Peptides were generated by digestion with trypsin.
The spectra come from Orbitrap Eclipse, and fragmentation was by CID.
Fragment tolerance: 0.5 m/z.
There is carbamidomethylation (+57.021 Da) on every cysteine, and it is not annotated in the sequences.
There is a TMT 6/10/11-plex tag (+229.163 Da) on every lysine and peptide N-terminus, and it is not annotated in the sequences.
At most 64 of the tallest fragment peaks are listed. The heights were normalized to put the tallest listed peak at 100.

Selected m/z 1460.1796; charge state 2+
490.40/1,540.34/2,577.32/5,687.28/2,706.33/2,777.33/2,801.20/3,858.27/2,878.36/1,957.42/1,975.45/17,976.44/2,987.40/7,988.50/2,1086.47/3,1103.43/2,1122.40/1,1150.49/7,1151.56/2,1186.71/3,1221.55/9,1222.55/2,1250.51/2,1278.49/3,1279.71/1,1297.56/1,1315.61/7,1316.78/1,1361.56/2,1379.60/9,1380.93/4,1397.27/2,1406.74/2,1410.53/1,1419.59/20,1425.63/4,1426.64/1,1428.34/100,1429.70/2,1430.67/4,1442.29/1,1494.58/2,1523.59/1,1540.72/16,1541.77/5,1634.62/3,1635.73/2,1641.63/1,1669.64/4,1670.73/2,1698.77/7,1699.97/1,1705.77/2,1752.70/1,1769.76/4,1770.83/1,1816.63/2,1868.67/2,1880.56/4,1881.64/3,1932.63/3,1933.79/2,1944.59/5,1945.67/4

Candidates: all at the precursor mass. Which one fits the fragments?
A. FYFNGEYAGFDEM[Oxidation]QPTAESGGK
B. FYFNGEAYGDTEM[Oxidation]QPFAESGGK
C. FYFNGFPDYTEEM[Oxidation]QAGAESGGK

Choice A (FYFNGEYAGFDEM[Oxidation]QPTAESGGK).

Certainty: 0.99
Ions assigned: y4 577.32, b3 687.28, y5 706.33, y6 777.33, y7 878.36, y8 975.45, y8 isotope 976.44, b6 987.40, b6 isotope 988.50, y9-NH3 1086.47, y9 1103.43, b7 1150.49, b7 isotope 1151.56, b8 1221.55, b8 isotope 1222.55, b9 1278.49, y11-H2O 1361.56, y11 1379.60, b10 1425.63, b10 isotope 1426.64, y12 1494.58, b11-NH3 1523.59, b11 1540.72, b11 isotope 1541.77, b12 1669.64, b12 isotope 1670.73, y14 1698.77, y15 1769.76, y15 isotope 1770.83, b13 1816.63